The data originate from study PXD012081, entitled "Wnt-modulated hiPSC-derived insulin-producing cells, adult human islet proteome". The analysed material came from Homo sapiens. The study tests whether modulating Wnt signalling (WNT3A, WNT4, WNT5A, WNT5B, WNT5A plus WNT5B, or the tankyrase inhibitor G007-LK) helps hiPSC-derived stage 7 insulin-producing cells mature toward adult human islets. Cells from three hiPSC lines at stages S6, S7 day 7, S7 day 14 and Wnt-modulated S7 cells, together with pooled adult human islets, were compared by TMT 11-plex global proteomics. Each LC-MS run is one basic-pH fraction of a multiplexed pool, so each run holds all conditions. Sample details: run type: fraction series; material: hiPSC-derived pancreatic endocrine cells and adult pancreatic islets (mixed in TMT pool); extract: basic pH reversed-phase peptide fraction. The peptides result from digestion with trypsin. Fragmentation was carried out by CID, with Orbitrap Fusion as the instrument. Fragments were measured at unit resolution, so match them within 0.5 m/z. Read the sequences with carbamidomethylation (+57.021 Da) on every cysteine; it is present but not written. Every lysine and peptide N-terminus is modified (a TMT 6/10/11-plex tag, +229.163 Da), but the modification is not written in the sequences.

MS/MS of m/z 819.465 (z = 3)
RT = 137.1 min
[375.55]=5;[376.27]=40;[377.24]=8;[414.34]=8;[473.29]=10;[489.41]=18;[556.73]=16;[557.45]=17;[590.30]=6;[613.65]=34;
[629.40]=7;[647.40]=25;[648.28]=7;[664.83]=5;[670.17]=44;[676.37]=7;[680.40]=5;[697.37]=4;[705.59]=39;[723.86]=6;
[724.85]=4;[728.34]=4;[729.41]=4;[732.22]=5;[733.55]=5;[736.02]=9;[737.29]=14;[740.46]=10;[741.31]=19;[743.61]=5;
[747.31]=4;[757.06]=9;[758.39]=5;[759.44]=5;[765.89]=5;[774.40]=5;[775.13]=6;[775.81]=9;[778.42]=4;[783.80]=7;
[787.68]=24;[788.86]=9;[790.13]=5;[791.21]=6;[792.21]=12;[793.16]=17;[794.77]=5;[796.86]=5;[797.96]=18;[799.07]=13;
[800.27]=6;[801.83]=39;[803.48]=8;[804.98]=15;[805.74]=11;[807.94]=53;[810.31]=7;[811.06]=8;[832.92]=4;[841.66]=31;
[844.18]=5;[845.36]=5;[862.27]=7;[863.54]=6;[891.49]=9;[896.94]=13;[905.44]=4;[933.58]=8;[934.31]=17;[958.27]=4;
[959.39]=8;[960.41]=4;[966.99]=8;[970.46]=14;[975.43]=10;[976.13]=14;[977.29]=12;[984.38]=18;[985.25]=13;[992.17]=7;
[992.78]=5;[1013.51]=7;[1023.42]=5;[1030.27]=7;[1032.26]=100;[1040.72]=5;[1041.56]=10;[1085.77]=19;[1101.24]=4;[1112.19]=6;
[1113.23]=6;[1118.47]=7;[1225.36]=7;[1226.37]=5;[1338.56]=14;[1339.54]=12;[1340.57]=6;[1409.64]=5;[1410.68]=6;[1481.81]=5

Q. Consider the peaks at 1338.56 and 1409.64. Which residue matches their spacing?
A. The gap equals 71.08 and corresponds to alanine (A), which has a residue mass of 71.04.

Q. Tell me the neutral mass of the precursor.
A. Computed: 2455.373 Da. Method: (m/z − 1.00728) × 3.

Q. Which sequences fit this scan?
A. ALPDGESNVLIAANSQGTIK (99%)

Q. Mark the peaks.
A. 376.27 y_1, 377.24 y_1 isotope, 414.34 b_2, 489.41 y_2, 590.30 y_3, 613.65 b_10^2, 629.40 y_4-H2O, 647.40 y_4, 648.28 y_4 isotope, 670.17 b_11^2, 705.59 b_12^2, 741.31 b_13^2, 797.96 b_14^2, 841.66 b_15^2, 934.31 b_17^2, 975.43 b_18-H2O^2, 984.38 b_18^2, 1013.51 b_8, 1032.26 b_19-H2O^2, 1118.47 y_9, 1338.56 b_11, 1339.54 b_11 isotope, 1409.64 b_12, 1410.68 b_12 isotope

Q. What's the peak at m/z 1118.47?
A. The ion observed at m/z 1118.47 is y_9. It represents the last 9 residues (AANSQGTIK), charge 1+.

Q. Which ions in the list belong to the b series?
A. b2, b8, b10, b11, b12, b13, b14, b15, b17 and b18.

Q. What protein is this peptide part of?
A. E3 ubiquitin-protein ligase COP1 (COP1, Q8NHY2), residues 707 to 726.